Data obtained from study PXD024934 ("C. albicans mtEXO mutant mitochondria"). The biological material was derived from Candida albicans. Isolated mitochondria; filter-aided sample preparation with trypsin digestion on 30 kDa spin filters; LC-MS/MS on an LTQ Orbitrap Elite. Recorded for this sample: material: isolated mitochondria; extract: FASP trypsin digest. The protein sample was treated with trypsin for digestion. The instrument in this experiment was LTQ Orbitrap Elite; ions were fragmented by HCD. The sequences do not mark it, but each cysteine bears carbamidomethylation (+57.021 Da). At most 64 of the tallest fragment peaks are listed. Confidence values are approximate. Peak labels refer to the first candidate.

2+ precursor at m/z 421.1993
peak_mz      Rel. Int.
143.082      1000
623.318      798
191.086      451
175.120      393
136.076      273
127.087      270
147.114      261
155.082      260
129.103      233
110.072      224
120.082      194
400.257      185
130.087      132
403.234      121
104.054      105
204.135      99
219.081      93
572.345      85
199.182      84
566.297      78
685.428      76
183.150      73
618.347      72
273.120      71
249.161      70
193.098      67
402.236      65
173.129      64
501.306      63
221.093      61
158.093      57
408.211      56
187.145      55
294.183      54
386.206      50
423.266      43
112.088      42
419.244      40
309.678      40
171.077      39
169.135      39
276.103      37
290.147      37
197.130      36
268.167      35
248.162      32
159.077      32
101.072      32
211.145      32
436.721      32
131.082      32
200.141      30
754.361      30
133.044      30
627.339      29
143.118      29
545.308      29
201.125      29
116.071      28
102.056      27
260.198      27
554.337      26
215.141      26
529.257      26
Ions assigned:
mz,ion
175.120,y1 +R
290.147,y2 +D
403.234,y3 +I
566.297,y4 +Y
623.318,y5 +G
754.361,y6 +M
219.081,b2 +SM
276.103,b3 +G
158.093,y1-NH3
273.120,y2-NH3
386.206,y3-NH3
191.086,a2
104.054,immonium M
112.088,immonium R-NH3
136.076,immonium Y
Candidate: SMGYIDR
ID confidence: high
PTMs: none; Calculated monoisotopic mass: 840.3800 Da; Cleavages seen: 6 of 6; Taxon: Candida albicans; Measured neutral mass: 840.384 Da
Further peaks fit a co-eluting peptide: GPLATPVGK, 2+, precursor 420.26. Ions: y1 147.114, b2 155.082, y2 204.135, b3 268.167, y4 400.257, y5 501.306, y6 572.345, y7 685.428